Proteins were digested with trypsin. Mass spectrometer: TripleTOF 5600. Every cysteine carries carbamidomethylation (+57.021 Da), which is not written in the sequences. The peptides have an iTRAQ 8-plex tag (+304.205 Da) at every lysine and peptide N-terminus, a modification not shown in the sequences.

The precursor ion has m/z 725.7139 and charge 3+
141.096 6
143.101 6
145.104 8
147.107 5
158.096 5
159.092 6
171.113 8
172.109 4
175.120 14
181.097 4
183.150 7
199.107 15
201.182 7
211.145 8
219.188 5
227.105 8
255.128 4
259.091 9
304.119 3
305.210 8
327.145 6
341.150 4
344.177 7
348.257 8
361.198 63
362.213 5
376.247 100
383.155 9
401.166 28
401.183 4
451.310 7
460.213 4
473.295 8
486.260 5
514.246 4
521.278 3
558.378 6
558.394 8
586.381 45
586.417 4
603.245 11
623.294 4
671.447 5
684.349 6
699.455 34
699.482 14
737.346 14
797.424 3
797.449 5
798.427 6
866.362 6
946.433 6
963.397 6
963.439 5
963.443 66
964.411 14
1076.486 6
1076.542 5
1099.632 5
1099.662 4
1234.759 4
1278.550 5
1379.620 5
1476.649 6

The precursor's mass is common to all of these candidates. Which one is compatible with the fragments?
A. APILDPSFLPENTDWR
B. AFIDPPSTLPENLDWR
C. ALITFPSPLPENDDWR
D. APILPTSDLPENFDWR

APILPTSDLPENFDWR, candidate D. Matched b and y ion counts: 7 for A, 3 for B, 3 for C and 14 for D.

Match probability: 99%
Peak assignments: 159.092 (immonium W); 171.113 (int(PT-CO)); 175.120 (y1+); 181.097 (int(PT-H2O)); 183.150 (int(PI-CO)); 199.107 (int(PT)); 211.145 (int(PI)); 305.210 (whole tag); 344.177 (y2-NH3+); 348.257 (a1+); 361.198 (y2+); 376.247 (b1+); 401.166 (int(PTSD)); 473.295 (b2+); 514.246 (int(PTSDL)); 558.394 (a3+); 586.381 (b3+); 623.294 (y4+); 699.482 (b4+); 737.346 (y5+); 866.362 (y6+); 963.439 (y7+); 1099.632 (b8+); 1278.550 (y10+); 1379.620 (y11+); 1476.649 (y12+)